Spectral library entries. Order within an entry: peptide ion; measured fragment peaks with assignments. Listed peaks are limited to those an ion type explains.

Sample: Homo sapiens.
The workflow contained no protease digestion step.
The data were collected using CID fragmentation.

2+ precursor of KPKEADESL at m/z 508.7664
* 209.128, 124 <b2-17>
* 219.134, 414 <y2>
* 226.155, 353 <b2>
* 245.076, 109 <int. DE>
* 326.667, 90 <b6-17^2>
* 330.165, 134 <y3-18>
* 335.181, 219 <b6^2>
* 336.239, 138 <b3-18>
* 348.176, 92 <y3>
* 399.702, 104 <b7^2>
* 434.213, 592 <b8-18^2>
* 443.219, 834 <b8^2>
* 554.329, 142 <b5>
* 651.345, 95 <b6-18>
* 652.330, 151 <b6-17>
* 669.356, 664 <b6>
* 780.389, 120 <b7-18>
* 781.373, 214 <b7-17>
* 791.378, 448 <y7>
* 798.399, 868 <b7>
* 868.409, 118 <b8-17>
* 870.420, 137 <y8-18>
* 885.431, 348 <b8>
* 888.430, 1000 <y8>
Conf.: very high